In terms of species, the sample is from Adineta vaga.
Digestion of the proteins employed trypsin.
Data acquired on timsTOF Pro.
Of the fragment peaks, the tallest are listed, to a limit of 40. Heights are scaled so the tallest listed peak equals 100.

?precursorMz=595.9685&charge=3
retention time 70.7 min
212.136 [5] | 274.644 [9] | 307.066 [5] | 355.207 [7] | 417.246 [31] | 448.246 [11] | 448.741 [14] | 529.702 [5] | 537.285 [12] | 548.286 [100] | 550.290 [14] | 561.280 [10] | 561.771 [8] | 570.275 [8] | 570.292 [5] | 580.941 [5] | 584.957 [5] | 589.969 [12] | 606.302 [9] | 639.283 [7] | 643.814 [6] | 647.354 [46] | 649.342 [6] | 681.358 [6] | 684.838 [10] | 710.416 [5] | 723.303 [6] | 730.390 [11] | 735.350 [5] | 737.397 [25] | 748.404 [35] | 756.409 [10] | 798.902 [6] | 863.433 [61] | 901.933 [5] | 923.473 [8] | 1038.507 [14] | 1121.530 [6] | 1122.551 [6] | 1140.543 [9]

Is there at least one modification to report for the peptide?
None to report.

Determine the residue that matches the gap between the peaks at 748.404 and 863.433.
Delta = 115.029; match: aspartate (D) (residue mass 115.027).

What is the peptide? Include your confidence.
- ATNLHSLWDTVMIER (99%)

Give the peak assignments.
274.644 [y(4) 2+] | 417.246 [y(3)] | 537.285 [b(5)] | 548.286 [y(4)] | 561.280 [b(10)-H2O 2+] | 561.771 [b(10)-NH3 2+] | 570.275 [b(10) 2+] | 589.969 [parent-H2O 3+] | 606.302 [b(6)-H2O] | 647.354 [y(5)] | 684.838 [y(11)-H2O 2+] | 730.390 [y(6)-H2O] | 737.397 [b(7)] | 748.404 [y(6)] | 798.902 [y(13)-NH3 2+] | 863.433 [y(7)] | 923.473 [b(8)] | 1038.507 [b(9)] | 1121.530 [b(10)-H2O]

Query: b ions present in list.
b5, b7, b8, b9 and b10.

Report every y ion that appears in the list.
y3, y4, y5, y6 and y7.

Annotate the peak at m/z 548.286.
The ion y(4) accounts for m/z 548.286: the last 4 residues (MIER), charge 1+.

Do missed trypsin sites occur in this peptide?
No missed sites.